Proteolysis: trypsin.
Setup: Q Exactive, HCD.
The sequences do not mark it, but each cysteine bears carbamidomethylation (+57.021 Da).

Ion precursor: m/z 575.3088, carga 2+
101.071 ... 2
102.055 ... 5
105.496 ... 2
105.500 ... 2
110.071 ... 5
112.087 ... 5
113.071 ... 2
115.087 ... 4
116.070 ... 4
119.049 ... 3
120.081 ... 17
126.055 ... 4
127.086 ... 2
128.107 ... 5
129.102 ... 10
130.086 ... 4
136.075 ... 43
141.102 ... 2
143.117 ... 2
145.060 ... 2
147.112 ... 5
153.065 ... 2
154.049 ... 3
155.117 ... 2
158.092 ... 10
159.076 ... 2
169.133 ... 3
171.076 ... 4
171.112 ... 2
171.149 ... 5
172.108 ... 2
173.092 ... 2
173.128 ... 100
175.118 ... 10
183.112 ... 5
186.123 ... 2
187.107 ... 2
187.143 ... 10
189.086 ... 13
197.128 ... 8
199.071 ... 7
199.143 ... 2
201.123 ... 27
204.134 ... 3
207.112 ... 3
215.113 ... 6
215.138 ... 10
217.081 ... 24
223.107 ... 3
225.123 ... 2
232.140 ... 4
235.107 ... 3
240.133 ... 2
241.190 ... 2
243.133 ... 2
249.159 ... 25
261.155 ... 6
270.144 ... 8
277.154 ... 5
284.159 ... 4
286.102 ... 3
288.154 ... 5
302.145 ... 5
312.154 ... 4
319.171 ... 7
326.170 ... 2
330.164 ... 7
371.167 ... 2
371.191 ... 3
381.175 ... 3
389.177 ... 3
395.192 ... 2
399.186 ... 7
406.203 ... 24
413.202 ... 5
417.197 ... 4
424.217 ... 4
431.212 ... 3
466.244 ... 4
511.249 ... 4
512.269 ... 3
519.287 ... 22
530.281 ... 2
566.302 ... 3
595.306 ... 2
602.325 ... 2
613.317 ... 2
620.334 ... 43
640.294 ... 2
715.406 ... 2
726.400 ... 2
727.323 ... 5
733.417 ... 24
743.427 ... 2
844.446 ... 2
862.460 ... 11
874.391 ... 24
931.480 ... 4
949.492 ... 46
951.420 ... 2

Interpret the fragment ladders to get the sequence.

Precursor m/z 575.3088 at 2+ works out to 1148.603 Da neutral mass.

y ions read from the C-terminal end; the starting point is water plus a proton (19.018):
y1 175.118: +156.100 = R
y2 232.140: +57.022 = G
y3 319.171: +87.031 = S
y4 406.203: +87.032 = S
y5 519.287: +113.084 = L/I
y6 620.334: +101.047 = T
y7 733.417: +113.083 = L/I
y8 862.460: +129.043 = E
y9 949.492: +87.032 = S
What remains between the final y ion and the whole peptide (MH+)? 200.12 = possibly L/I + S, or T + V (order not shown)

b series read N-terminus first; origin at a proton (1.007):
b2 201.123: +200.116 = possibly L/I + S, or T + V (order not shown)
b3 288.154: +87.031 = S
b4 417.197: +129.043 = E
b5 530.281: +113.084 = L/I

Reading, N- to C-terminus: [200.116]SELTLSSGR (unresolved stretches are given as masses). Read L as L or I.

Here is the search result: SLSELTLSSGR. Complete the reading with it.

SL weighs 200.116, for the gap of 200.116.
Total: 1148.604 Da calculated, 1148.603 Da from the precursor.

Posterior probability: 0.99
Fragment annotation:
173.128 → a2
949.492 → y9
620.334 → y6
201.123 → b2
406.203 → y4
217.081 → internal SE
733.417 → y7
519.287 → y5
189.086 → internal SE-CO
862.460 → y8
158.092 → y1-NH3
175.118 → y1
215.138 → internal LT
187.143 → internal LT-CO
270.144 → b3-H2O
197.128 → internal LT-H2O
399.186 → b4-H2O
199.071 → internal SE-H2O
319.171 → y3
330.164 → internal LSE
215.113 → y2-NH3
102.055 → immonium E
302.145 → y3-NH3
288.154 → b3
112.087 → immonium R-NH3
183.112 → b2-H2O
931.480 → y9-H2O
417.197 → b4
312.154 → internal LSE-H2O
466.244 → y9-H2O 2+
232.140 → y2
389.177 → y4-NH3
512.269 → b5-H2O
566.302 → p-H2O 2+
431.212 → internal SELT
715.406 → y7-H2O
530.281 → b5
613.317 → b6-H2O
844.446 → y8-H2O
602.325 → y6-H2O
145.060 → internal SG
243.133 → internal EL
225.123 → internal EL-H2O
726.400 → b7-H2O